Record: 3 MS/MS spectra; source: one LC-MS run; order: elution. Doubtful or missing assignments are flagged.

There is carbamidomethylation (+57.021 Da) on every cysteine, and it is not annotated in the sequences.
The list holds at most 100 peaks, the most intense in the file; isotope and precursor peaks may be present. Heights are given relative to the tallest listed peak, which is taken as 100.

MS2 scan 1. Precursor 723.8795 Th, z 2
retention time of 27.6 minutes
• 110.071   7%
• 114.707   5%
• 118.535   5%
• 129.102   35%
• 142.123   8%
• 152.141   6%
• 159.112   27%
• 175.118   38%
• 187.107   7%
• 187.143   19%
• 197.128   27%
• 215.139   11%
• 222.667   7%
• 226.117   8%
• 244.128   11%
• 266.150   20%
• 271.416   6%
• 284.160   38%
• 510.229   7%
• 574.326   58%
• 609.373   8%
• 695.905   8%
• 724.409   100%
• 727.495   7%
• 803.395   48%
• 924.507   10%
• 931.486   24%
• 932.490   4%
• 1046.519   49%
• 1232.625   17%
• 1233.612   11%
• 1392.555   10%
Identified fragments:
| m/z | ion |
|---|---|
| 175.118 | y1 |
| 574.326 | y5 |
| 803.395 | y7 |
| 931.486 | y8 |
| 1046.519 | y9 |
| 1232.625 | y11 |
| 215.139 | b2 |
| 197.128 | b2-H2O |
| 284.160 | b3-H2O |
| 187.143 | a2 |
| 159.112 | internal SV-CO |
| 187.107 | internal SV |
| 244.128 | internal DK |
| 932.490 | y8 M+1 |
Possible sequences:
1. LTSVDKNDAQSIR 99%
Precursor error: -2.1 ppm; Protein match: Signal peptidase I (HMPREF9195_00107, A0AA87NSA9)

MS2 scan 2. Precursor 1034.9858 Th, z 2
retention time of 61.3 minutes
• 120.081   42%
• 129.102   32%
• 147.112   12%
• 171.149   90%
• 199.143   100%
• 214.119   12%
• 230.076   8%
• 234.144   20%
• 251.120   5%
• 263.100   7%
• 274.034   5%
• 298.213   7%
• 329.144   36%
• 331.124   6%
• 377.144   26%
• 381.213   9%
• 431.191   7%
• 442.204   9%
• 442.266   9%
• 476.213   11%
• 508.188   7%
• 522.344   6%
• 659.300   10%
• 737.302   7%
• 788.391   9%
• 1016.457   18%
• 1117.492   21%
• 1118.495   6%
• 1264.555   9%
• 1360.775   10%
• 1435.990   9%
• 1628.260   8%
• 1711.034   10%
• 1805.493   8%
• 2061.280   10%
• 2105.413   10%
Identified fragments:
| m/z | ion |
|---|---|
| 147.112 | y1 |
| 234.144 | y2 |
| 381.213 | y3 |
| 659.300 | y5 |
| 1016.457 | y9 |
| 199.143 | b2 |
| 298.213 | b3 |
| 129.102 | y1-H2O |
| 1264.555 | b12-H2O |
| 171.149 | a2 |
| 214.119 | internal VN |
| 230.076 | internal ND |
| 263.100 | internal DF |
| 329.144 | internal VND |
| 331.124 | internal TGGD |
| 377.144 | internal NDF |
| 476.213 | internal VNDF |
| 508.188 | internal NDFM |
| 120.081 | imm. F |
Possible sequences:
1. VVVNDFMFTGGDKYDFSK 90%
Precursor error: -2.0 ppm; Protein match: 5'-Nucleotidase C-terminal domain-containing protein (HMPREF9195_01411, A0AA87NRB0)

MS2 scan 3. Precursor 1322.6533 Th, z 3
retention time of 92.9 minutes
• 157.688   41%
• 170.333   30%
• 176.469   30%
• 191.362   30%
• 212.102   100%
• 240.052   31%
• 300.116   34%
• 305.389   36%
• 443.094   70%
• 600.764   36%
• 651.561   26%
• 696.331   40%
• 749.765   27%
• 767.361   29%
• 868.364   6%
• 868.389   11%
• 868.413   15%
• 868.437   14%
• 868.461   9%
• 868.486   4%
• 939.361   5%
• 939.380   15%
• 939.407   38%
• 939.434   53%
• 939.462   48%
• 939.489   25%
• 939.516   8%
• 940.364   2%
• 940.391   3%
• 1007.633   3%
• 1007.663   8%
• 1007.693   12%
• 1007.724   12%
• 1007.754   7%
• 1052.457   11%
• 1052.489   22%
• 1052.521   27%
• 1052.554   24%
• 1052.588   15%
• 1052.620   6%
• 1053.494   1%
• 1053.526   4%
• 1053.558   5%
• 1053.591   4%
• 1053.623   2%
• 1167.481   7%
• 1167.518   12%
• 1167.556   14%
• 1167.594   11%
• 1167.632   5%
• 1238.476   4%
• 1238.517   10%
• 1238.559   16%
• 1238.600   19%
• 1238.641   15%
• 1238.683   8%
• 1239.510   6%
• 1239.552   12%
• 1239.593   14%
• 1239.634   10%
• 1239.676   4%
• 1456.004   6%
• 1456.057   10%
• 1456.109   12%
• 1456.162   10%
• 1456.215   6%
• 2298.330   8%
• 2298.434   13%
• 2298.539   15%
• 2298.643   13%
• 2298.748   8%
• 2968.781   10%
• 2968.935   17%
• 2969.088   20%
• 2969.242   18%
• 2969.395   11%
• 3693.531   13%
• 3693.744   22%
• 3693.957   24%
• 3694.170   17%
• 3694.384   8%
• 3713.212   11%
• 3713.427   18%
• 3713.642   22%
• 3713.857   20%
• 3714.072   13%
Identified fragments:
| m/z | ion |
|---|---|
| 696.331 | y6 |
| 767.361 | y7 |
| 868.413 | y8 |
| 939.462 | y9 |
| 1052.521 | y10 |
| 1167.556 | y11 |
| 1238.600 | y12 |
| 300.116 | b3-H2O |
Possible sequences:
1. STEWGTNGVLIFSDSAVIPNPTAEQLADIATAAAESYR 60%

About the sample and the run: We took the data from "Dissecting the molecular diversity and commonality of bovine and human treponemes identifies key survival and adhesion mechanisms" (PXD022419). Recorded for this sample: material: cell pellet. The digesting enzyme was trypsin. Data were collected on Q Exactive.